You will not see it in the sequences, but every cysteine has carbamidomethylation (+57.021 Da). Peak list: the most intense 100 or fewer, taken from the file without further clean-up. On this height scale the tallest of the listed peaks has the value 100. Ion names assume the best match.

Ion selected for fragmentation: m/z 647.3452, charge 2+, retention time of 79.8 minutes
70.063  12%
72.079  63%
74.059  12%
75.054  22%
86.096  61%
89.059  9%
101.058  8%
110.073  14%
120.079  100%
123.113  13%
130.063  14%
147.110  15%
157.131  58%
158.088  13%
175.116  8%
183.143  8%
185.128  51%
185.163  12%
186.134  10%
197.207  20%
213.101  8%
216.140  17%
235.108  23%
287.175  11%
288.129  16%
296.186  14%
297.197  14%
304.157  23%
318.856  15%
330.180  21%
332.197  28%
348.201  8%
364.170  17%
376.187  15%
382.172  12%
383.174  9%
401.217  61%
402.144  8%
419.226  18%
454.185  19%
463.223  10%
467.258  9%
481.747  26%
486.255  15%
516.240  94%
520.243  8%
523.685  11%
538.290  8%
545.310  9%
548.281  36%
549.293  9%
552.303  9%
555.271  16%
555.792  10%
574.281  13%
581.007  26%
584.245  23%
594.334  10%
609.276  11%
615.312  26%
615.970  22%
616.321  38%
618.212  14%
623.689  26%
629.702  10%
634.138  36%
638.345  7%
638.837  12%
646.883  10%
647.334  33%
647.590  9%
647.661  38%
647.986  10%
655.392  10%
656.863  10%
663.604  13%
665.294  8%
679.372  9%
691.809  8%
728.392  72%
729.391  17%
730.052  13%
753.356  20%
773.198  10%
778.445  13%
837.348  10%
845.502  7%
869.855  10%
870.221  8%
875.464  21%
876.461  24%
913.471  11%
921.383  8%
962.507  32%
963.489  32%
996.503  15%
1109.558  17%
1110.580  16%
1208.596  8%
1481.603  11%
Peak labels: y(1) at 175.116, y(2) at 304.157, y(4) at 516.240, y(5) at 615.312, y(6) at 728.392, y(7) at 875.464, y(8) at 962.507, y(8)²⁺ at 481.747, y(9) at 1109.558, b(2) at 185.128, b(3) at 332.197, b(4) at 419.226, b(6) at 679.372, b(7) at 778.445, b(4)-H2O at 401.217, b(5)-H2O at 548.281, a(2) at 157.131, p-H2O²⁺ at 638.345, p-NH3²⁺ at 638.837, int(FS) at 235.108, int(FSF) at 382.172, immonium P at 70.063, immonium V at 72.079, immonium L/I at 86.096, immonium F at 120.079, b(2) M+1 at 186.134, y(6) M+1 at 729.391
Sequences that fit:
* AIFSFIVPDQ(deam)R, 0.99
PTMs: deamidation on Q10 | Chemical formula: C61H92N14O17 | Precursor error: -0.5 ppm | Matched intensity: 47% | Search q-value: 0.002 | From protein: Mitochondrial outer membrane protein porin of 36 kDa (L484_021090, W9R9M3) | Measured neutral mass: 1292.676 Da

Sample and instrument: Species: Morus alba. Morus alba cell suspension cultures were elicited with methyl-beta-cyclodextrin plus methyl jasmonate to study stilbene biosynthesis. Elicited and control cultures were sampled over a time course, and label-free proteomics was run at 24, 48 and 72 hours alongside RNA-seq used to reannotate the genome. Lyophilized cells washed, phenol protein extraction, methanol/ammonium acetate precipitation, trypsin digestion, C18 cleanup; Agilent 1290 UHPLC with AdvanceBio Peptide mapping column, 3-40% ACN gradient, 6550 iFunnel Q-TOF, Auto MS/MS top 20, label-free. Recorded for this sample: material: suspension culture cells; extract: total protein, phenol extraction, tryptic digest; time: 24 h. Protease used: trypsin. Mass spectrometer: 6550 iFunnel Q-TOF LC/MS. Fragmentation method: CID.